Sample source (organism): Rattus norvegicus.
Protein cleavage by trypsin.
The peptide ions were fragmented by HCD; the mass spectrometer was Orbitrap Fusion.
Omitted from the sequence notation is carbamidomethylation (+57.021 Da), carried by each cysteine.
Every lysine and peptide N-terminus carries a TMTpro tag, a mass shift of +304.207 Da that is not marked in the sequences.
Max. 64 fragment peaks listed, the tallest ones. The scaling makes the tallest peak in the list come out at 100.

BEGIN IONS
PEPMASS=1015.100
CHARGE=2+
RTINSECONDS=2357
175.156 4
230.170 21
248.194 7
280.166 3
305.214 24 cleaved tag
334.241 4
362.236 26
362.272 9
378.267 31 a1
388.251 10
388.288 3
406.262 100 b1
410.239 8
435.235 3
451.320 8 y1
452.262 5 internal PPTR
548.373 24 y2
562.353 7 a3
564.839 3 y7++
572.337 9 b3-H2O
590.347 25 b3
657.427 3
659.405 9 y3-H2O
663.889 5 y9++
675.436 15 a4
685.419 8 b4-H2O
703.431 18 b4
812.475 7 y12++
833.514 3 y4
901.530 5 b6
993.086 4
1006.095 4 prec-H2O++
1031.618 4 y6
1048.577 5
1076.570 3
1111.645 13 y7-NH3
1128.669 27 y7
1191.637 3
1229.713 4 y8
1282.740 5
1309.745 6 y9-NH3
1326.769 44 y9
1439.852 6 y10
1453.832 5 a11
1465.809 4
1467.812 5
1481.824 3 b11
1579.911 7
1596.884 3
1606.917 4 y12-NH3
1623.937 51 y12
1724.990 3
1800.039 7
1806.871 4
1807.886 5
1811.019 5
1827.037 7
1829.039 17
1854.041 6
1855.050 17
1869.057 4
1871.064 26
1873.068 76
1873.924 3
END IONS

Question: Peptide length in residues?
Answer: 13 residues in total.

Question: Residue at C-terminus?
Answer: Lysine (K)

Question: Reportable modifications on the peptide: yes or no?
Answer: Negative.

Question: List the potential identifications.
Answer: TPSLPTPPTREPK (0.99)